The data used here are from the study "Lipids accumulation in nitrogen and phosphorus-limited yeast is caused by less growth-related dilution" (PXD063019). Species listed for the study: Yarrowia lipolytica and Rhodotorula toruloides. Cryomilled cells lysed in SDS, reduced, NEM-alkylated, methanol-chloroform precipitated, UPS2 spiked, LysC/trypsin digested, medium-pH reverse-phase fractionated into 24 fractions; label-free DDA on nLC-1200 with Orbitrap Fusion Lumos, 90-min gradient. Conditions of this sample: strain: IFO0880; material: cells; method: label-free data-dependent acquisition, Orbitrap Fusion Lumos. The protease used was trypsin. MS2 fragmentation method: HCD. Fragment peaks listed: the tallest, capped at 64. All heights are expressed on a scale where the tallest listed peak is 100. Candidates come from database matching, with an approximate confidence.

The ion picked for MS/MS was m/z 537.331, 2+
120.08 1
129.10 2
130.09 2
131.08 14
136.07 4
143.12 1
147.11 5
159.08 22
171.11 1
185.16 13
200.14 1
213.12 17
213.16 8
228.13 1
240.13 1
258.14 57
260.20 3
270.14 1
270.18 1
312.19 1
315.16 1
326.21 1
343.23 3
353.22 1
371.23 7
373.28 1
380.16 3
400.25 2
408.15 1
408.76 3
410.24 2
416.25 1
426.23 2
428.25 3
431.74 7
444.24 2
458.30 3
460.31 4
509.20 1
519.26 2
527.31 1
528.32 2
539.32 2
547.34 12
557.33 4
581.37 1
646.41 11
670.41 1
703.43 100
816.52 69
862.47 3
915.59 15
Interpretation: SAVLGVSSLIK [confident]
Calculated monoisotopic mass: 1072.6492 Da
Specificity: one end was not made by the enzyme
Stretches of unproven order: S1-A2
What each peak is:
y7: 703.43
y8: 816.52
b3: 258.14
b2: 159.08
y9: 915.59
a2: 131.08
int. VL-CO: 185.16
y5: 547.34
y6: 646.41
int. VL: 213.16
b4: 371.23
y1: 147.11
y4: 460.31
y2: 260.20
b5: 428.25
y8^2: 408.76
y9^2: 458.30
a4: 343.23
b5-H2O: 410.24
parent-H2O^2: 528.32
a5: 400.25
y1-H2O: 129.10
y1-NH3: 130.09
int. VLG: 270.18
int. AV: 171.11
y3: 373.28
b6: 527.31
int. AV-CO: 143.12
b4-H2O: 353.22
b3-H2O: 240.13